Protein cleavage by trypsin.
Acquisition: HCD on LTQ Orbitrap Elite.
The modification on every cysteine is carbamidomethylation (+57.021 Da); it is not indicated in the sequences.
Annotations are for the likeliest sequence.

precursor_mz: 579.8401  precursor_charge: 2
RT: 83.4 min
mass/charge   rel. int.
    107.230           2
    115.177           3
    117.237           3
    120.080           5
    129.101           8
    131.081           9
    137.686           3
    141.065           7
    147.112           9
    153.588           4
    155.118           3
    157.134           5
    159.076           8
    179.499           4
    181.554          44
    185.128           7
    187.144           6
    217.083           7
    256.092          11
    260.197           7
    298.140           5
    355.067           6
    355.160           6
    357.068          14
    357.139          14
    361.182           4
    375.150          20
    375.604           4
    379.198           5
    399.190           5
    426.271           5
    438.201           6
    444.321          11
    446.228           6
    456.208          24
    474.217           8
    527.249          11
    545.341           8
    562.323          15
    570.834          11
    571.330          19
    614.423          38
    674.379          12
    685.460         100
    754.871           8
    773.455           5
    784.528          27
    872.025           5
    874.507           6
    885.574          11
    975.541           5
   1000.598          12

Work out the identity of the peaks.
y1-H2O	129.101
a2	131.081
b2-H2O	141.065
y1	147.112
int IA-CO	157.134
b2	159.076
int IA	185.128
int TD	217.083
b3-H2O	256.092
y2	260.197
b4-H2O	357.139
b4	375.150
y4	444.321
b5-H2O	456.208
b5	474.217
b6-H2O	527.249
parent-H2O++	570.834
parent-NH3++	571.330
y6	614.423
y7	685.460
y8	784.528
y9	885.574
y10	1000.598

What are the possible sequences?
GTDTVAGIALIK
How sure: secure

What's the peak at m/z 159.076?
m/z 159.076 corresponds to b2, i.e. the first 2 residues (GT), charge 1+.

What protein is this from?
Nicotinamide phosphoribosyltransferase (Nampt, Q99KQ4), residues 217 to 228.

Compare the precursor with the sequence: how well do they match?
From the calculated m/z, 579.8401, an error of +0.1 ppm follows.